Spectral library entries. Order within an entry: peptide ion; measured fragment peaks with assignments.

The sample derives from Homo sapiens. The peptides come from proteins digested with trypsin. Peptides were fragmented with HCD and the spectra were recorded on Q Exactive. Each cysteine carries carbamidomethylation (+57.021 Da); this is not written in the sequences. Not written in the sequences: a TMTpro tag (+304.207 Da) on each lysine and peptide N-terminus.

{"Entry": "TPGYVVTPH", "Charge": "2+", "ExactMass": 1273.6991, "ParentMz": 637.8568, "msms": [[156.077, 100.0, "y1"], [235.119, 72.5, "y2-H2O"], [406.262, 62.7, "b1"], [723.399, 55.9, "b4"], [253.129, 55.0, "y2"], [136.076, 51.0, "immonium Y"], [110.072, 45.9, "immonium H"], [822.467, 29.6, "b5"], [560.336, 27.1, "b3"], [211.144, 21.6], [695.404, 20.1, "a4"], [451.320, 18.7], [305.214, 18.6, "tag ion"], [396.224, 18.6], [338.182, 18.3], [285.192, 12.1], [183.149, 11.8], [417.213, 10.9, "PGYV internal"], [112.112, 10.8], [318.144, 10.4, "PGY internal"], [378.267, 10.1, "a1"], [780.388, 9.6], [495.293, 9.0], [362.236, 8.8], [175.119, 8.2], [921.536, 7.9, "b6"], [452.249, 7.9], [716.391, 7.4], [155.081, 6.9, "PG internal"], [389.218, 6.8], [233.180, 6.8], [268.165, 6.7], [230.170, 6.6], [769.371, 6.0], [794.473, 5.8, "a5"], [166.061, 5.8], [388.288, 5.6], [388.251, 5.5], [523.287, 5.1], [778.474, 5.0]]}
How sure: 0.99

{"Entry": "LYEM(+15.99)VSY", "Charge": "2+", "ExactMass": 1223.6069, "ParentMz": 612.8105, "msms": [[710.404, 100.0, "b3"], [418.298, 83.9, "b1"], [581.362, 62.1, "b2"], [136.076, 49.5, "immonium Y"], [182.081, 42.2, "y1"], [580.325, 33.4], [269.113, 23.2, "y2"], [120.081, 22.4], [793.441, 21.0, "b4-CH4SO"], [390.303, 20.3, "a1"], [857.439, 20.1, "b4"], [277.085, 18.0, "EM(+15.99) internal"], [213.087, 17.9], [305.214, 15.6, "tag ion"], [223.108, 14.8], [682.409, 14.4, "a3"], [165.055, 14.0], [748.414, 13.4], [553.367, 12.5, "a2"], [432.760, 11.9], [102.055, 11.5, "immonium E"], [451.319, 11.2], [562.315, 11.1], [297.155, 10.0], [876.473, 9.3], [101.071, 8.6], [187.107, 7.9, "VS internal"], [259.075, 7.8, "EM(+15.99)-H2O internal"], [251.102, 6.5, "y2-H2O"], [479.279, 6.2], [169.097, 6.2, "VS-H2O internal"], [186.123, 6.1], [468.245, 5.9], [195.076, 5.9], [110.071, 5.8], [175.119, 5.4], [304.161, 5.3], [230.170, 5.3], [422.138, 5.2], [709.404, 5.1]]}
How sure: 0.99